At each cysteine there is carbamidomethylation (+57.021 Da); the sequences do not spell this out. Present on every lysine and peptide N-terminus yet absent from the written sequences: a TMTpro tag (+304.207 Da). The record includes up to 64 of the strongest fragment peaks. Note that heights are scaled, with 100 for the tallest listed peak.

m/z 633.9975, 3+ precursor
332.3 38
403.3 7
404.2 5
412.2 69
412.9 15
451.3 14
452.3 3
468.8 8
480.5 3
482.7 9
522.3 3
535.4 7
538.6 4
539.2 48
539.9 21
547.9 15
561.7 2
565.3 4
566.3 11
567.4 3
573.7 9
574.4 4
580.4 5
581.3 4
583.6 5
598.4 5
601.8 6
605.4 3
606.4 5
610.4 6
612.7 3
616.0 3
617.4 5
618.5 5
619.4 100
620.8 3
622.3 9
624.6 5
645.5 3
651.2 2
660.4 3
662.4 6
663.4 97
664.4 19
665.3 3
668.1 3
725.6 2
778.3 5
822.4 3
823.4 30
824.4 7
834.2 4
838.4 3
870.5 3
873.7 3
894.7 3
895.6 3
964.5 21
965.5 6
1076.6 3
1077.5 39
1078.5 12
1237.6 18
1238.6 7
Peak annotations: 451.3 [y1+ +K] | 566.3 [y2+ +D] | 823.4 [y4+ +CP] | 412.2 [y4++] | 468.8 [y5++ +I] | 561.7 [y6++ +W] | 606.4 [b3+ +VSD] | 778.3 [b5+ +GD] | 964.5 [b6+ +W] | 482.7 [b6++] | 1077.5 [b7+ +I] | 539.2 [b7++] | 332.3 [y3++ or b4++] | 619.4 [y7++ or b8++] | 663.4 [y3+ or b4+] | 1237.6 [y7+ or b8+] | 452.3 [y1+ iso1] | 567.4 [y2+ iso1] | 824.4 [y4+ iso1] | 965.5 [b6+ iso1] | 1078.5 [b7+ iso1]
Call: VSDGDWICPDK (prob. 99%)
Formula: C71[13C]14H132N16[15N]4O26S | Protein: Zinc finger Ran-binding domain-containing protein 2 (ZRANB2, O95218) | Location: 8-18 | Species: Homo sapiens | Precursor neutral mass: 1898.971 Da | Order not fixed by the main ion series: V1-D3, G4-D5, C8-P9

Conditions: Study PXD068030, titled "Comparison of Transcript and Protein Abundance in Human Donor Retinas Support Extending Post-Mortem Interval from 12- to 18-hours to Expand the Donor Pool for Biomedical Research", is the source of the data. The sample derives from Homo sapiens. Enzyme: trypsin. Spectra were acquired by CID fragmentation; the instrument was Orbitrap Eclipse. The fragment scans are low resolution (about ±0.5 m/z).